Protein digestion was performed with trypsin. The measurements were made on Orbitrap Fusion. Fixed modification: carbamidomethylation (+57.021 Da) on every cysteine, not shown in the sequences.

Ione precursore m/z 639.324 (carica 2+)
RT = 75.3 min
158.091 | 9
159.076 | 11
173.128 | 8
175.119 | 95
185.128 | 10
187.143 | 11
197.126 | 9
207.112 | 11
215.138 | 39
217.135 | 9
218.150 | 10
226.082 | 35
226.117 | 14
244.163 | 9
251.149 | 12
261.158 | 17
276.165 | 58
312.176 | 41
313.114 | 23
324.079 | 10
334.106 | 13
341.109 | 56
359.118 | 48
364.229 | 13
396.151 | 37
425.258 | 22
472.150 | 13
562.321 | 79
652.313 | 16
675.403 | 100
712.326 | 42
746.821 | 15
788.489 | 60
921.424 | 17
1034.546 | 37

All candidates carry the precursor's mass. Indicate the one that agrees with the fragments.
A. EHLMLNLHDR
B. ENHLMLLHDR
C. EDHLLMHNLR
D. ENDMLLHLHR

Candidate D. Ion types: b and y; matched: 1 for A, 2 for B, 1 for C and 8 for D.

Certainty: 0.99
Matched peaks: 158.09 [y1-NH3], 175.12 [y1], 226.08 [b2-H2O], 251.15 [int(LH)], 312.18 [y2], 341.11 [b3-H2O], 359.12 [b3], 425.26 [y3], 472.15 [b4-H2O], 562.32 [y4], 675.40 [y5], 788.49 [y6], 1034.55 [y8]